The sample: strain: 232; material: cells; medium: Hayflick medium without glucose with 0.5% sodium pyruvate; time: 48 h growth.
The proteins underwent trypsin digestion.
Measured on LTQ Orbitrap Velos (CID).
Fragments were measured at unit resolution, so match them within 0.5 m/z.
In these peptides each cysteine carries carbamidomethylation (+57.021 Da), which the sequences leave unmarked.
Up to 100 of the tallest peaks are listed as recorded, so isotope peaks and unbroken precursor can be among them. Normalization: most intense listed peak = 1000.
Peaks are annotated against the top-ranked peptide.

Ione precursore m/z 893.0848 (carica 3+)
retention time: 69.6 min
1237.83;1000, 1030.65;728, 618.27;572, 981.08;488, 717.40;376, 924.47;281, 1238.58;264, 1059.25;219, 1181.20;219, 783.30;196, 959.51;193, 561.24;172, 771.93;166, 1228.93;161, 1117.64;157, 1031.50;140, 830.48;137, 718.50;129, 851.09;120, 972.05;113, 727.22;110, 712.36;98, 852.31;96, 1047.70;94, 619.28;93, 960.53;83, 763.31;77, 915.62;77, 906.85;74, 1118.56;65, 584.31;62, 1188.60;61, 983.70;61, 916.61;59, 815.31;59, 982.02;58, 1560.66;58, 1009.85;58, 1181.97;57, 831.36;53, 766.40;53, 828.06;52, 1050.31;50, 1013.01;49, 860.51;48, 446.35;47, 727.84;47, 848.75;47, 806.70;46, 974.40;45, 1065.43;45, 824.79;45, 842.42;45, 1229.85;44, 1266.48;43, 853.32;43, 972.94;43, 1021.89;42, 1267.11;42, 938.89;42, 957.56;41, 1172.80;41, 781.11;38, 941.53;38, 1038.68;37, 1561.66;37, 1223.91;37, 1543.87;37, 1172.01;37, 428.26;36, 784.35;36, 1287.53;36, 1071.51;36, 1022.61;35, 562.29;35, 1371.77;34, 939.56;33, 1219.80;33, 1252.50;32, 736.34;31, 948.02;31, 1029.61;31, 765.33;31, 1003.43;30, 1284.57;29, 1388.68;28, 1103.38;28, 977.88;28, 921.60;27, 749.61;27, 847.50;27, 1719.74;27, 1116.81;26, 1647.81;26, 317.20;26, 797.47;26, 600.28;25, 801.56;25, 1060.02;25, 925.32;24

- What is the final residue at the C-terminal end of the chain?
  K, lysine.

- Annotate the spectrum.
  y3 (317.20), y4-H2O (428.26), y4 (446.35), y5 (561.24), y5 M+1 (562.29), y6-H2O (600.28), y6 (618.27), y6 M+1 (619.28), y7 (717.40), y7 M+1 (718.50), b7-H2O (765.33), b15-H2O++ (771.93), b7 (783.30), b7 M+1 (784.35), y8 (830.48), y8 M+1 (831.36), b17-H2O++ (851.09), b18++ (924.47), y9-H2O (941.53), y19++ (948.02), b9 (957.56), y9 (959.51), y9 M+1 (960.53), b19-H2O++ (972.05), b19++ (981.08), y10 or b20++ (1030.65), b21++ (1059.25), b10 (1071.51), y11 (1117.64), y11 M+1 (1118.56), b23++ (1181.20), y12 (1188.60), b24++ (1237.83), b12 (1287.53), b13 (1388.68), b15 (1560.66), b15 M+1 (1561.66), b16 (1647.81)

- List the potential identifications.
  LENNQPSSSNSETTASAEIVGDEIGK
Match confidence: 0.99